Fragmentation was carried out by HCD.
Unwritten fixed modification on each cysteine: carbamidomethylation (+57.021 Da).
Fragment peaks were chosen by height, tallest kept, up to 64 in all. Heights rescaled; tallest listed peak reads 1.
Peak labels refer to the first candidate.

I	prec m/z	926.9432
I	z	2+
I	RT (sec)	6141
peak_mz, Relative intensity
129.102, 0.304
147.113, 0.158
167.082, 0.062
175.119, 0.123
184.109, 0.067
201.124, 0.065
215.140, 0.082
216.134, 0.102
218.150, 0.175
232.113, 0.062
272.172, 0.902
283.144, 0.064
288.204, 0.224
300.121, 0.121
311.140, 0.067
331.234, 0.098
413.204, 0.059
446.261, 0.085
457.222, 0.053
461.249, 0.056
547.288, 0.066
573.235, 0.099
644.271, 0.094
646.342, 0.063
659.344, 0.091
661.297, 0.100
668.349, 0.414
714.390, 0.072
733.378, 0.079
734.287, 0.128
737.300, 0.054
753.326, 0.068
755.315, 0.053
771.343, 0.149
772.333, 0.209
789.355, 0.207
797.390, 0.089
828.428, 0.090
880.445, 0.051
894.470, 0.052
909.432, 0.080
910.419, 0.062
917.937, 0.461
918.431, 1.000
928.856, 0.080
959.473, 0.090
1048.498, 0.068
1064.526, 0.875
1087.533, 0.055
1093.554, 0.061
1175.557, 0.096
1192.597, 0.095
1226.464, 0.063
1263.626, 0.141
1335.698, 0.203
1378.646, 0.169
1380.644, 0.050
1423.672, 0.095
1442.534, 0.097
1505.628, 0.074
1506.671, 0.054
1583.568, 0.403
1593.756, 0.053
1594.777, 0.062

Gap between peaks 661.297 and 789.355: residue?
The interval measures 128.058 and matches glutamine (Q), residue mass 128.059.

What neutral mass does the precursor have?
By the relation M = (m/z − 1.00728) × 2, M is 1851.872 Da.

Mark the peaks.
{"147.11": "y1", "218.15": "y2", "331.23": "y3", "446.26": "y4", "646.34": "y6", "733.38": "y7", "880.45": "y8", "1064.53": "y10", "1192.60": "y11", "1263.63": "y12", "1378.65": "y13", "797.39": "y15^2+", "661.30": "b6", "789.36": "b7", "129.10": "y1-H2O", "201.12": "y2-NH3", "1175.56": "y11-NH3", "457.22": "b4-H2O", "573.24": "b5-NH3", "644.27": "b6-NH3", "771.34": "b7-H2O", "772.33": "b7-NH3", "1505.63": "b14-NH3", "232.11": "a2", "917.94": "prec-H2O^2+", "918.43": "prec-NH3^2+", "216.13": "SK internal"}

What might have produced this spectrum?
1) QMSKDAQPSFSAEDIAK [0.99]

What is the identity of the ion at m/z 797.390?
What appears at m/z 797.390 is y15^2+, namely the last 15 residues (SKDAQPSFSAEDIAK), charge 2+.